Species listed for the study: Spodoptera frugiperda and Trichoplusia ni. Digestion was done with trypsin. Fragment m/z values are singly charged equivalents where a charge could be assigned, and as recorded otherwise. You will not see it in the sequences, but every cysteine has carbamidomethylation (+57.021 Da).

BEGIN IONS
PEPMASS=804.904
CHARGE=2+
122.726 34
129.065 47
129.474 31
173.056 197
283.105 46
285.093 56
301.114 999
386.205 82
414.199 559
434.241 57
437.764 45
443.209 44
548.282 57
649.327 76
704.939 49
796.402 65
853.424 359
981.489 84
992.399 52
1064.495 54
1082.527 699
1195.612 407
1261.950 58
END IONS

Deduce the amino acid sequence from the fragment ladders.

The precursor at m/z 804.904 with charge 2+ has a neutral mass of 1607.793 Da.

The y series is read from the C-terminus and starts from water plus a proton (19.018):
y? 434.241: +415.223 = an open gap
y? 548.282: +114.041 = N
y? 649.327: +101.045 = T
y? 796.402: +147.075 = F
y? 853.424: +57.022 = G
y? 981.489: +128.065 = Q
y? 1082.527: +101.038 = T
y? 1195.612: +113.085 = L/I
From: last y ion; to: whole peptide (MH+); difference: 413.19 = an open gap

We read the b series from the N-terminus, starting from a proton (1.007):
b? 173.056: +172.049 = a mass that would fit D + G
b? 301.114: +128.058 = Q
b? 414.199: +113.085 = L/I

Combined: [gap 172.049]QLLTQGFTN[gap 415.223]. These steps give only the mass of each gap. Each L may be isoleucine.

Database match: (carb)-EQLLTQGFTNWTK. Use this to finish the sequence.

172.049 Da is (carb)-E, whose residues add up to 172.048.
415.223 Da is WTK, whose residues add up to 415.222.
Calculated mass 1607.794 Da; observed 1607.793 Da.

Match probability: 90%
Annotated peaks: 301.11 = b2+; 1082.53 = y9+; 414.20 = b3+; 1195.61 = y10+; 853.42 = y7+; 173.06 = b1+; 981.49 = y8+; 386.21 = a3+; 649.33 = y5+; 796.40 = y6+; 548.28 = y4+; 434.24 = y3+; 283.11 = b2-H2O+